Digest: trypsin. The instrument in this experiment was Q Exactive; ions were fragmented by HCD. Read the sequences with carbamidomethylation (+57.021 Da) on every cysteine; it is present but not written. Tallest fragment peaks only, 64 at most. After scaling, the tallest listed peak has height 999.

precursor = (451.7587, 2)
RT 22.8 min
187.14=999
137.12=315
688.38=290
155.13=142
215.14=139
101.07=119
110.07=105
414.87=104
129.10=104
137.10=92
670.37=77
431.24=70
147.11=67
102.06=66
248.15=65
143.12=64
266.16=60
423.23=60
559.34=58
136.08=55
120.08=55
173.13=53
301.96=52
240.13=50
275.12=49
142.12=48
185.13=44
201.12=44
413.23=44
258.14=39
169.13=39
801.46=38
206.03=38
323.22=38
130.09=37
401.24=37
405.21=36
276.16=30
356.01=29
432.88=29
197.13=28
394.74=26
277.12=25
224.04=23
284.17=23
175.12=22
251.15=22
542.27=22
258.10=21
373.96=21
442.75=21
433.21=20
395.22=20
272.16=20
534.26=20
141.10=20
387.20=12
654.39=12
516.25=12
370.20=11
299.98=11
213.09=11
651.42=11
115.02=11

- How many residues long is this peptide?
  7 residues long.

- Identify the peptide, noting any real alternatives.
  TIK[Label:13C(6)15N(2)]MHEK[Label:13C(6)15N(2)] (probable)

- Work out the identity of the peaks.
  y1 155.13
y2 284.17
y5 688.38
y6 801.46
y6(2+) 401.24
b2 215.14
y1-H2O 137.12
y2-H2O 266.16
y4-H2O 534.26
y5-H2O 670.37
b2-H2O 197.13
a2 187.14
prec-H2O(2+) 442.75
internal-K[Label:13C(6)15N(2)]MH 405.21
E immonium 102.06
H immonium 110.07

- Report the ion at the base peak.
  The m/z 187.14 peak is a2, meaning the first 2 residues (TI), charge 1+, minus CO.